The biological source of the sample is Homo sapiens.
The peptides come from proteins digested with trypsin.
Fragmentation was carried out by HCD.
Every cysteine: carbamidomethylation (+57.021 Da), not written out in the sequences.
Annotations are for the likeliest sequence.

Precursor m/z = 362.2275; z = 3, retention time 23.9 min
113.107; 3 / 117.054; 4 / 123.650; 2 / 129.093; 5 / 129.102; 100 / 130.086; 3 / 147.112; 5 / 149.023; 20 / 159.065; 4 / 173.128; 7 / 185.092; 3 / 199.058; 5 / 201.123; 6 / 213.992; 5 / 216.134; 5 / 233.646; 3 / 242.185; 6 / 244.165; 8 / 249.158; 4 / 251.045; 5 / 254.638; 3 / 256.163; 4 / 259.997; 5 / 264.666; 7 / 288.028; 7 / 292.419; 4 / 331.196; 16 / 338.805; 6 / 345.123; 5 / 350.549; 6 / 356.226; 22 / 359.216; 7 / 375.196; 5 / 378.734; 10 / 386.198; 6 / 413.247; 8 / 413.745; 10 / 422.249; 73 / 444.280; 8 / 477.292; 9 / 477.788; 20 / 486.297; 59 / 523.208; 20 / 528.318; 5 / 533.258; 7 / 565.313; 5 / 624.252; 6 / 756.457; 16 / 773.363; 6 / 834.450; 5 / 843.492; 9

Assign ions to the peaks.
147.11 [y1 +K]; 244.17 [y2 +P]; 331.20 [y3 +S]; 444.28 [y4 +L]; 756.46 [y7 +PSK]; 378.73 [y7++]; 843.49 [y8 +S]; 422.25 [y8++]; 486.30 [y9++ +K]; 242.19 [b2 +IK]; 129.10 [y1-H2O]; 130.09 [y1-NH3]; 413.25 [y8-H2O++]; 477.29 [y9-H2O++]; 477.79 [y9-NH3++]; 356.23 [parent-H2O+++]; 173.13 [int(LS-CO)]; 185.09 [int(SP)]; 201.12 [int(LS)]; 216.13 [int(KS)]

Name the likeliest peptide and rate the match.
IKSPSKLSPK (very strong, 99%)

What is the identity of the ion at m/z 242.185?
Assignment for m/z 242.185: b2, i.e. the first 2 residues (IK), charge 1+.